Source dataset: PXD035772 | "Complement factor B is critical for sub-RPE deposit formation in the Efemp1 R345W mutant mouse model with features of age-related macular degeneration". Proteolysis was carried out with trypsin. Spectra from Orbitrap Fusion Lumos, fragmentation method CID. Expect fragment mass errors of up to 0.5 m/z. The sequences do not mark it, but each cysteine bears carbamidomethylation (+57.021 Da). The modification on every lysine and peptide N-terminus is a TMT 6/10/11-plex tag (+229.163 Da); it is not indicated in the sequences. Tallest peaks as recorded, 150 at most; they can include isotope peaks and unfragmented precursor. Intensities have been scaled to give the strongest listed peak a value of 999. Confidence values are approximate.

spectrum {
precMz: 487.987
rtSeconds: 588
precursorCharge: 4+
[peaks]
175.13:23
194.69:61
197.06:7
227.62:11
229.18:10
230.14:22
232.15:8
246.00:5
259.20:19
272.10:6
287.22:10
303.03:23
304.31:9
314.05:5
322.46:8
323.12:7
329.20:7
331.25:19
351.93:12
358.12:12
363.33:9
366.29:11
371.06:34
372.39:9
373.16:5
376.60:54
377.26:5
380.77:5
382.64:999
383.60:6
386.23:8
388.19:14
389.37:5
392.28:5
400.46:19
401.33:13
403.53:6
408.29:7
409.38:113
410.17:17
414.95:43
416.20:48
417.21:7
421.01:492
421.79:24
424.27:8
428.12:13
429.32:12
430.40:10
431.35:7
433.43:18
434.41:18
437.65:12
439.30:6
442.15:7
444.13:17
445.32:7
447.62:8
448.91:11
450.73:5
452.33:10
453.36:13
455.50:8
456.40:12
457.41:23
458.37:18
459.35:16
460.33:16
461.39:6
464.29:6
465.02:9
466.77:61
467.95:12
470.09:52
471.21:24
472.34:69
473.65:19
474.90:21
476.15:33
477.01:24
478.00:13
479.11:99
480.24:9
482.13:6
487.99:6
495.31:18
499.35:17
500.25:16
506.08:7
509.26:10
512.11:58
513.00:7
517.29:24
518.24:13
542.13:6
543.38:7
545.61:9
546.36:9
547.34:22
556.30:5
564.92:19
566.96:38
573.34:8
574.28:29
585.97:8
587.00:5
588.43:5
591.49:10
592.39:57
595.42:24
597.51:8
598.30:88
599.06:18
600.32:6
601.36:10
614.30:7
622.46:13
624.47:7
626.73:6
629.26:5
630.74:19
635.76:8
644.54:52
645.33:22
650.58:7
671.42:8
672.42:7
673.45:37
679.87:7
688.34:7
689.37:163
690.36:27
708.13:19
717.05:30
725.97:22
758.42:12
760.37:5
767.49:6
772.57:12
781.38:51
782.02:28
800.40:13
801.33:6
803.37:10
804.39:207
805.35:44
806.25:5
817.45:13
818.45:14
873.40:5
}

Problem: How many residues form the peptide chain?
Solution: It has 17 residues.

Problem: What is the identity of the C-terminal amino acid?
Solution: The residue is arginine (R).

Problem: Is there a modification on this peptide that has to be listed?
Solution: No, none.

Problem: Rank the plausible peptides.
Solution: GETGDDGRDGVGSEGRR
Est. probability: 0.99

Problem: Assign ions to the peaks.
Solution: 175.13 y(1), 409.38 y(8)(2+), 466.77 y(9)(2+), 382.64 y(11)(3+), 421.01 y(12)(3+), 416.20 b(2), 574.28 b(4), 689.37 b(5), 804.39 b(6), 566.96 b(9)(2+), 595.42 b(10)(2+), 673.45 b(12)(2+), 781.38 b(14)(2+), 417.21 b(2) iso1, 690.36 b(5) iso1, 805.35 b(6) iso1

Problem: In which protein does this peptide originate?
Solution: Collagen alpha-3(VI) chain (Col6a3, E9PWQ3), residues 2288 to 2304.

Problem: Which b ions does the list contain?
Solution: b2, b4, b5, b6, b9, b10, b12 and b14.

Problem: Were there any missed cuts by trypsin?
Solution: n = 2; after R8 and R16.